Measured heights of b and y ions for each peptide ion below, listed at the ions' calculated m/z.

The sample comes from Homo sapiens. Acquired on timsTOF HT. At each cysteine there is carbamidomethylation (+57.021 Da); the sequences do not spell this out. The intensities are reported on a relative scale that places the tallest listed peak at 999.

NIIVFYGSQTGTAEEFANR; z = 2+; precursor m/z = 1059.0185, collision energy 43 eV
289.162 602 = y2
341.218 509 = b3
360.199 515 = y3
440.287 230 = b4
507.267 310 = y4
587.355 999 = b5
636.310 422 = y5
750.419 447 = b6
765.353 379 = y6
836.390 211 = y7
994.459 478 = y9
1022.531 323 = b9
1095.506 453 = y10
1180.600 217 = b11
1310.597 168 = y12
1367.619 298 = y13

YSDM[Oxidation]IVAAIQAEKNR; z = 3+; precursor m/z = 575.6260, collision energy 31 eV
366.130 372 = b3
465.262 999 = y8(2+)
546.299 754 = y4
626.249 466 = b5
745.395 457 = y6
1000.553 440 = y9

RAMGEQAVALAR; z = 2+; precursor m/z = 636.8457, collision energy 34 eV
545.250 403 = b5
673.309 557 = b6
728.441 557 = y7
843.414 999 = b8
914.451 442 = b9
914.505 451 = y9
1045.546 672 = y10
1098.572 355 = b11
1116.583 500 = y11

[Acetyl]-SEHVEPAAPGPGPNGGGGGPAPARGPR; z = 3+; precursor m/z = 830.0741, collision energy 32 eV
396.151 747 = b3
495.220 999 = b4
624.262 585 = b5
792.352 495 = b7
834.374 567 = b19(2+)
932.980 963 = y22(2+)
997.501 900 = y23(2+)

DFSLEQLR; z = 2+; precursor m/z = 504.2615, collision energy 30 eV
350.135 452 = b3
416.262 641 = y3
545.304 725 = y4
658.388 857 = y5
745.420 999 = y6

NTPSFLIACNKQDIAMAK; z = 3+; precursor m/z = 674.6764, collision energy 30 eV
533.312 749 = y5
625.305 999 = y11(2+)
738.389 615 = y13(2+)
776.397 269 = y7
811.923 916 = y14(2+)
855.439 340 = y15(2+)
903.966 980 = y16(2+)
904.492 480 = y8

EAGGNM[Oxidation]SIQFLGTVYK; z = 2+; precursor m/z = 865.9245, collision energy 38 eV
310.176 999 = y2
567.314 454 = y5
576.208 352 = b6
827.466 647 = y7
955.525 590 = y8
1068.609 851 = y9

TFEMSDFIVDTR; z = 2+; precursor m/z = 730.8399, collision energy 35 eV
276.167 672 = y2
490.262 898 = y4
509.206 571 = b4
750.414 462 = y6
858.334 386 = b7
952.473 386 = y8
971.418 386 = b8
1083.514 999 = y9
1212.557 294 = y10

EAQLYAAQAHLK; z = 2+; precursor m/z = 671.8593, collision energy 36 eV
260.197 999 = y2
329.146 652 = b3
397.256 370 = y3
442.230 291 = b4
468.293 788 = y4
596.352 263 = y5
605.293 488 = b5
667.389 178 = y6
676.330 394 = b6
738.426 291 = y7
747.367 206 = b7
901.489 450 = y8
946.463 131 = b9
1014.573 460 = y9

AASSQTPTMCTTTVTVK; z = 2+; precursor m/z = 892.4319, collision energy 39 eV
445.204 561 = b5
546.252 657 = b6
547.345 526 = y5
1238.612 403 = y11
1339.660 999 = y12
1467.718 403 = y13

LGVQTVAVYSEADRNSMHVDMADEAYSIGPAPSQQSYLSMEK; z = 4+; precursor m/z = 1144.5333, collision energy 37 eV
494.228 375 = y4
607.312 387 = y5
649.308 718 = y11(2+)
733.353 587 = y13(2+)
761.864 618 = y14(2+)
857.407 999 = y7
861.922 387 = y16(2+)
985.466 293 = y8
1113.525 281 = y9
1297.609 187 = y11
1465.699 468 = y13
1522.721 244 = y14

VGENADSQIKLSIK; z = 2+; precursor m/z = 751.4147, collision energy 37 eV
460.313 511 = y4
471.220 503 = b5
586.247 437 = b6
588.408 999 = y5
673.279 289 = b7
916.583 311 = y8
1031.609 289 = y9
1102.647 947 = y10
1216.690 207 = y11